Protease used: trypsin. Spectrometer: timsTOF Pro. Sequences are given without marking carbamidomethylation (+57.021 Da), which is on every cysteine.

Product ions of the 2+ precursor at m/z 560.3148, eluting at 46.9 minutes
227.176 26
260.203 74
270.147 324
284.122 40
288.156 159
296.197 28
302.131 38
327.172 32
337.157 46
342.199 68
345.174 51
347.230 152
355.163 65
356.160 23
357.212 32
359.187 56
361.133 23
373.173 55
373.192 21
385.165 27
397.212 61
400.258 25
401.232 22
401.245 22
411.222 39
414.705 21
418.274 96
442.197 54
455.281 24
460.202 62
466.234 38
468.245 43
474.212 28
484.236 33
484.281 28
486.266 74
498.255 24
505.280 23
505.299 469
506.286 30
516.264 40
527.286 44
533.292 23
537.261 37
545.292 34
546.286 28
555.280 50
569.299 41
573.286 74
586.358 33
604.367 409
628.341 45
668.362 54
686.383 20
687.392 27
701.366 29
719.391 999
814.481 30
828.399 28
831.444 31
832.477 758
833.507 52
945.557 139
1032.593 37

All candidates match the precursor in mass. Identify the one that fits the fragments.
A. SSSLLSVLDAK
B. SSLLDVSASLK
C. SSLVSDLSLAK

The answer is B. Matches among the b and y ions: 2 for A, 10 for B and 5 for C.

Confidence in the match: 99%
Peak identities:
347.230,y3
505.299,y5
604.367,y6
719.391,y7
832.477,y8
945.557,y9
1032.593,y10
288.156,b3
401.245,b4
516.264,b5
400.258,y4-H2O
586.358,y6-H2O
270.147,b3-H2O
498.255,b5-H2O
227.176,LL internal
345.174,VSAS internal
373.173,DVSA internal